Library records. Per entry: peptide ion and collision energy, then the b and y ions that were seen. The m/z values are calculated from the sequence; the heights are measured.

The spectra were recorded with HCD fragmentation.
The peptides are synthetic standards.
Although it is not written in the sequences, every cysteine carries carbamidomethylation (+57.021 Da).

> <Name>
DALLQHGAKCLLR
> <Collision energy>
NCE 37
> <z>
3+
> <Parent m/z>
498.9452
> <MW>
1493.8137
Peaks
175.119 = 0.310 [y1+]
187.071 = 0.350 [b2+]
288.203 = 0.090 [y2+]
300.155 = 0.140 [b3+]
345.210 = 0.030 [y5++]
401.287 = 0.100 [y3+]
409.239 = 0.120 [y7++]
413.239 = 0.010 [b4+]
477.769 = 1.000 [y8++]
541.798 = 0.120 [y9++]
561.318 = 0.260 [y4+]
598.340 = 0.450 [y10++]
654.882 = 0.250 [y11++]
689.413 = 0.170 [y5+]
690.401 = 0.050 [y12++]
760.450 = 0.150 [y6+]
817.471 = 0.720 [y7+]
954.530 = 0.340 [y8+]
1082.589 = 0.040 [y9+]

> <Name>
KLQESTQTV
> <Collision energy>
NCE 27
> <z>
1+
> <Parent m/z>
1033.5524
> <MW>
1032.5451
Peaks
370.245 = 0.210 [b3+]
499.287 = 0.370 [b4+]
586.320 = 0.310 [b5+]
687.367 = 0.370 [b6+]
792.373 = 0.200 [y7+]
815.426 = 1.000 [b7+]
905.457 = 0.100 [y8+]
916.473 = 0.960 [b8+]

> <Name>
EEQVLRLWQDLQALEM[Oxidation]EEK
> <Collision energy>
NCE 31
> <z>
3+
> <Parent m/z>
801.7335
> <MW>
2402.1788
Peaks
147.113 = 0.090 [y1+]
259.092 = 0.170 [b2+]
276.155 = 0.110 [y2+]
341.142 = 0.040 [y5++]
387.151 = 0.200 [b3+]
397.684 = 0.060 [y6++]
405.198 = 0.070 [y3+]
433.202 = 0.010 [y7++]
486.219 = 0.090 [b4+]
497.232 = 0.040 [y8++]
527.788 = 0.020 [b8++]
552.233 = 0.260 [y4+]
553.774 = 0.010 [y9++]
591.817 = 0.070 [b9++]
649.330 = 0.180 [b10++]
675.316 = 0.010 [y11++]
681.276 = 0.440 [y5+]
705.872 = 0.050 [b11++]
755.405 = 0.170 [b6+]
769.902 = 0.010 [b12++]
794.360 = 0.570 [y6+]
805.420 = 0.100 [b13++]
865.397 = 1.000 [y7+]
868.489 = 0.250 [b7+]
902.949 = 0.150 [y14++]
959.491 = 0.230 [y15++]
993.456 = 0.440 [y8+]
1009.025 = 0.190 [y16++]
1054.568 = 0.250 [b8+]
1064.523 = 0.060 [b17++]
1073.054 = 0.140 [y17++]
1106.540 = 0.110 [y9+]
1182.627 = 0.090 [b9+]
1221.567 = 0.170 [y10+]
1297.654 = 0.210 [b10+]
1349.625 = 0.040 [y11+]
1410.738 = 0.090 [b11+]